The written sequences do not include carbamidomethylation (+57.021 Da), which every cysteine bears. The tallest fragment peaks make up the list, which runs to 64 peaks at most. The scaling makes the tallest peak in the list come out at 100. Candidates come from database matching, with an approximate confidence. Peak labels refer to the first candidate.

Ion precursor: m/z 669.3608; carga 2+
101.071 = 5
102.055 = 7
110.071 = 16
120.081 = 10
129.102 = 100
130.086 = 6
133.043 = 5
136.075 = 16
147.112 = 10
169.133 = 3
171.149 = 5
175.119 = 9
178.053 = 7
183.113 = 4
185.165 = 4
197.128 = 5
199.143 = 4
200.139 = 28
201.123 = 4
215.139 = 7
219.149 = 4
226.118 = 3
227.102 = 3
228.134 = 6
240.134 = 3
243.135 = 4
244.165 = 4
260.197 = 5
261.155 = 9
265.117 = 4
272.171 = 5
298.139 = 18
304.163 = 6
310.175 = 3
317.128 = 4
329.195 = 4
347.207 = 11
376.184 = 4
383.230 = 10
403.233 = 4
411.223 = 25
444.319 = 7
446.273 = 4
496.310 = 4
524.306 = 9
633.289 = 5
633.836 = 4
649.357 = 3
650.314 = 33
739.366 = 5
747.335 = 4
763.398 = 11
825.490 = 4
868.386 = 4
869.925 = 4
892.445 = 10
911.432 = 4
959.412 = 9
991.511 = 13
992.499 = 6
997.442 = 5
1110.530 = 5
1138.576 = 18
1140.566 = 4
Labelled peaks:
147.11: y1 +K
261.16: y2 +N
650.31: y5 +PYE
763.40: y6 +L
892.45: y7 +E
991.51: y8 +V
1138.58: y9 +F
633.84: y10++ +K
200.14: b2 +AK
347.21: b3 +F
446.27: b4 +V
129.10: y1-H2O
130.09: y1-NH3
633.29: y5-NH3
183.11: b2-NH3
329.20: b3-H2O
376.18: int FVE
102.06: imm. E
120.08: imm. F
136.08: imm. Y
Putative peptide: AKFVELPYENK (confidence 99%)
Modified residues: none | Theoretical neutral mass: 1336.7027 Da | Intensity explained: 53% | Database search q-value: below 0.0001 | Order not shown by the fragments: P7-E9

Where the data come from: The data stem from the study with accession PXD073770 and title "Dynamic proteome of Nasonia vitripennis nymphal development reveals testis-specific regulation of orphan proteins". The sample analysed here came from Nasonia vitripennis. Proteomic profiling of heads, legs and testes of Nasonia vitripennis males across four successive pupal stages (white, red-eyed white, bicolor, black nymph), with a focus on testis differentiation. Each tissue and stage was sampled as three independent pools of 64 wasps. enzyme=trypsin. Data acquired on Q Exactive HF.